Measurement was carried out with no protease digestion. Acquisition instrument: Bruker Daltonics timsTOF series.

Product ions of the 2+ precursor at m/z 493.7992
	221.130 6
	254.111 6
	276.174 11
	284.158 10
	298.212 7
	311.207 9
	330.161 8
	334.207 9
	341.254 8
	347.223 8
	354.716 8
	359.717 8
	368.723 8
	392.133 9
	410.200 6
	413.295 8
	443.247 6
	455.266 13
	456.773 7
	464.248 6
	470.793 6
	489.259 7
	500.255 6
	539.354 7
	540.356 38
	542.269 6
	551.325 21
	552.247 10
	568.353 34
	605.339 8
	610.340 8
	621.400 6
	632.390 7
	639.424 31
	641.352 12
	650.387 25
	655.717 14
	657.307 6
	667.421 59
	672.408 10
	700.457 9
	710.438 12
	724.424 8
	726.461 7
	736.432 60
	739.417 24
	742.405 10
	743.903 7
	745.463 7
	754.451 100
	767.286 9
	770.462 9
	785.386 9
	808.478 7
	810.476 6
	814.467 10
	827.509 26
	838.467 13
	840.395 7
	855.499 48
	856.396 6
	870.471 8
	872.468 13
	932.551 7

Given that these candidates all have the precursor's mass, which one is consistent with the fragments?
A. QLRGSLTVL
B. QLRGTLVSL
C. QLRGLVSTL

C. Compare the matched b and y ions: 3 for A, 3 for B and 5 for C.

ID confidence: firm
Assignments: 754.451 is b7, 667.421 is b6, 855.499 is b8, 540.356 is a5, 568.353 is b5, 639.424 is a6, 827.509 is a8, 551.325 is b5-NH3, 455.266 is b4, 838.467 is b8-NH3, 368.723 is b7-H2O++, 726.461 is a7